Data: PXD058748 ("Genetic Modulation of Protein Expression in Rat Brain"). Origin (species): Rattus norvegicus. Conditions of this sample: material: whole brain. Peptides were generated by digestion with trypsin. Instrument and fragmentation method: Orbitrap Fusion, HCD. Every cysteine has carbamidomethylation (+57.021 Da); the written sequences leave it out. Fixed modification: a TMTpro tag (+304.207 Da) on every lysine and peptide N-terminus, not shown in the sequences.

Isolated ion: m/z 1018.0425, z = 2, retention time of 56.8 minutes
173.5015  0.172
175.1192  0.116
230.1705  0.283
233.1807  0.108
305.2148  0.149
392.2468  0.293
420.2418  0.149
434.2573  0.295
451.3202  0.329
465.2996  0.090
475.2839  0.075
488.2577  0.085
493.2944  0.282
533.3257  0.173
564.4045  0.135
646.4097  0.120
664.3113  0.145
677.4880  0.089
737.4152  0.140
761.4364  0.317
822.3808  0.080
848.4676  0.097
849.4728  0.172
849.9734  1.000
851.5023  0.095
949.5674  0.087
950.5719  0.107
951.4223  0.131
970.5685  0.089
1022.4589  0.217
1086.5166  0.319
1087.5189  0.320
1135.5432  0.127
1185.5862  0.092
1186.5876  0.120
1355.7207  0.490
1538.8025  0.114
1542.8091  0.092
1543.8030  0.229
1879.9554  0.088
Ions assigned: 175.1192: y1 +R; 488.2577: y4 +QGQ; 1086.5166: y10; 1185.5862: y11 +V; 392.2468: b1 +S; 493.2944: b2 +T; 737.4152: b4 +PF; 949.5674: b6 +IV; 475.2839: b2-H2O; 465.2996: a2; 305.2148: tag ion; 1087.5189: y10 13C; 1186.5876: y11 13C
Peptide matches:
* STPFIVPSSPTEQGQR (prob. 90%)
Monoisotopic mass: 2034.0707 Da
Error: -0.1 ppm
Matched intensity: 28%
Cleavages seen: 7 of 15
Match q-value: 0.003
Protein: TP53-binding protein 1 (Tp53bp1, F1M842)
Position in protein: 376-391
Organism: Rattus norvegicus
Neutral mass: 2034.070 Da
Order not shown by the fragments: P3-F4, P7-E12, Q13-Q15